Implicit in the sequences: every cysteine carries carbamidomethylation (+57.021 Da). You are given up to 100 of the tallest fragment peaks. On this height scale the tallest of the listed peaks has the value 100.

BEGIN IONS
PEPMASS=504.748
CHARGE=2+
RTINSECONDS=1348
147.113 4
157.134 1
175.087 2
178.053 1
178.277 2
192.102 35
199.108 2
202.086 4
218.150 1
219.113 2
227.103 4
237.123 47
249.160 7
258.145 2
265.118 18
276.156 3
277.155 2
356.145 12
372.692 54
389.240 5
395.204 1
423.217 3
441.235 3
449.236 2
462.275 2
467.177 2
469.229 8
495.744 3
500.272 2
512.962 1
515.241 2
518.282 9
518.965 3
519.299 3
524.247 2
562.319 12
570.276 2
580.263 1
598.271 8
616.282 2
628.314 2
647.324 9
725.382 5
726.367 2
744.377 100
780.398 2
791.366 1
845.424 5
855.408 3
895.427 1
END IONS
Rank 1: YTPEEIEK
Confidence: 0.99
Theoretical neutral mass: 1007.4811 Da
Matched intensity: 73%
Cleavages seen: 7 of 7
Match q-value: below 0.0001
Matched peaks:
* 147.11 = y1
* 199.11 = internal-TP
* 227.10 = internal-PE
* 237.12 = a2
* 258.15 = y2-H2O
* 265.12 = b2
* 276.16 = y2
* 356.15 = internal-PEE
* 372.69 = y6^2+
* 389.24 = y3
* 423.22 = y7^2+
* 469.23 = internal-PEEI
* 495.74 = parent-H2O^2+
* 500.27 = y4-H2O
* 518.28 = y4
* 598.27 = internal-PEEIE
* 647.32 = y5
* 726.37 = y6-H2O
* 744.38 = y6
* 845.42 = y7

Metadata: Species listed for the study: Homo sapiens and Mus musculus. Proteolytic enzyme: trypsin. Instrument: Orbitrap Fusion Lumos; fragmentation: HCD.